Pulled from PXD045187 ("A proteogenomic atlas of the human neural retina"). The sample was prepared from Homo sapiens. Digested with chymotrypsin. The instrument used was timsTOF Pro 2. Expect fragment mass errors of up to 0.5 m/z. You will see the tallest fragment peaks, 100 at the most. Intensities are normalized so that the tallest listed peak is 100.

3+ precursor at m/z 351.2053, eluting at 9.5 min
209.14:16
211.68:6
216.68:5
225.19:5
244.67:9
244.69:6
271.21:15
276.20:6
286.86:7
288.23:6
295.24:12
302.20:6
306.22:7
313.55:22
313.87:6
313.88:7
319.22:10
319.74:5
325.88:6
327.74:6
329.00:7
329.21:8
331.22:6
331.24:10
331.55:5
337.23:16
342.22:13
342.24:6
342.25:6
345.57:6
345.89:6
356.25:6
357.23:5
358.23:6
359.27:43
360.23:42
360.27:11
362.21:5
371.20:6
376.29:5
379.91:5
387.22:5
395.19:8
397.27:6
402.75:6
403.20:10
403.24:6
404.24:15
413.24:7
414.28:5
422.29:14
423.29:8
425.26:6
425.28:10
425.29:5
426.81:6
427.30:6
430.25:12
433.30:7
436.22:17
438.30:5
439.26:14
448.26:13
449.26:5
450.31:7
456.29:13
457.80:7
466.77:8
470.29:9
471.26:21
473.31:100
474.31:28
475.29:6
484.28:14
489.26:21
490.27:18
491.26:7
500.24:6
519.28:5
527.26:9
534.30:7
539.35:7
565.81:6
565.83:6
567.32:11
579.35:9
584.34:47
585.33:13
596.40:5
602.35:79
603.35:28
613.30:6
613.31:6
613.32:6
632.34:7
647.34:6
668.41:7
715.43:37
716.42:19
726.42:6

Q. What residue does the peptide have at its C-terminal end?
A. L/I (leucine or isoleucine).

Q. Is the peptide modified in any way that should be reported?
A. No modifications to list.

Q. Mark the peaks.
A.
mz,ion
209.14,b2
271.21,y2-NH3
288.23,y2
319.22,b3-H2O
337.23,b3
342.22,y3-NH3
359.27,y3
422.29,y7++
450.31,b4
456.29,y4-NH3
473.31,y4
474.31,y4 isotope
579.35,b5
602.35,y5
603.35,y5 isotope
715.43,y6
716.42,y6 isotope

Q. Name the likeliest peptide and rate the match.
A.
1) HAKLENARL (0.99)